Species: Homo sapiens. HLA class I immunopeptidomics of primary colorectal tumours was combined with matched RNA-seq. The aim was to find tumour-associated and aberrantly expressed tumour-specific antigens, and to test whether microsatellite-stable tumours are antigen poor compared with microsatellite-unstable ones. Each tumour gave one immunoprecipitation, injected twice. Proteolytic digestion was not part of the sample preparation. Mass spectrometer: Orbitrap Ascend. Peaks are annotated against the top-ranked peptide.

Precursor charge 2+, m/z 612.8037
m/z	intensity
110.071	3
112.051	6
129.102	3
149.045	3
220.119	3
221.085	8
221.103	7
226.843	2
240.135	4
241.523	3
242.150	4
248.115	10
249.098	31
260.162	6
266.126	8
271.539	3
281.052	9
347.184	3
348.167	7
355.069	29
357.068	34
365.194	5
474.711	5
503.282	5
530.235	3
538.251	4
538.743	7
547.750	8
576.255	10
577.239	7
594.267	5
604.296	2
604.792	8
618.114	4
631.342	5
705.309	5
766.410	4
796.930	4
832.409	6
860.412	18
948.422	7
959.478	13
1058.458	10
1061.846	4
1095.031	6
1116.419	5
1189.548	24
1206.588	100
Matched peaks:
ion	m/z
y_2 +QL	260.16
y_4 +KD	503.28
y_5 +Q	631.34
y_7 +ND	860.41
y_8 +V	959.48
b_2 +QH	266.13
b_3 +V	365.19
b_5 +ND	594.27
y_2-H2O	242.15
b_2-H2O	248.12
b_2-NH3	249.10
b_3-H2O	347.18
b_3-NH3	348.17
b_5-H2O	576.26
b_5-NH3	577.24
b_6-NH3	705.31
b_7-H2O	832.41
b_8-NH3	948.42
b_8-NH3(2+)	474.71
b_9-H2O(2+)	538.25
b_9-NH3(2+)	538.74
precursor-NH3(2+)	604.30
Imm-H	110.07
Interpretation: QHVNDQKDQL
Confidence: very high
Mods: none
Formula: C50H81N17O19
Calculated mass: 1223.5895 Da
Error: +2.8 ppm
Explained intensity: 37%
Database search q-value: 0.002
Source protein: Cingulin (CGN, Q9P2M7)
Taxon: Homo sapiens